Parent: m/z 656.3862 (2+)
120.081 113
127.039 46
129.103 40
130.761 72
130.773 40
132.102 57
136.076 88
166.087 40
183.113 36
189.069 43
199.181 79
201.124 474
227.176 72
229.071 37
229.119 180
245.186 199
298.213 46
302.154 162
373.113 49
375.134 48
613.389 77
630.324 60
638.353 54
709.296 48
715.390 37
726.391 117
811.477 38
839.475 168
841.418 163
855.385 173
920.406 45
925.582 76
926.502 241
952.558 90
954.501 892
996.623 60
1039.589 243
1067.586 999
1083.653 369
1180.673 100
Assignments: 132.102 [y1], 245.186 [y2], 925.582 [y8], 996.623 [y9], 1083.653 [y10], 229.119 [b2], 630.324 [b6], 841.418 [b8], 954.501 [b9], 1067.586 [b10], 1180.673 [b11], 227.176 [y2-H2O], 201.124 [a2], 926.502 [a9], 1039.589 [a10]
Best hit: DISASRPNILLL
Confidence: high
Modifications: none; Calculated monoisotopic mass: 1310.7558 Da; Mass error: +1.6 ppm; Explained intensity: 70%; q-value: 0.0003; From protein: Arylsulfatase L (ARSL, P51690); Residues: 32-43; Order not fixed by the main ion series: D1-I2, S5-R6, P7-N8

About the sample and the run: Species sampled: Homo sapiens. Protease digestion: not performed. Measurements were performed with Q Exactive HF as the instrument.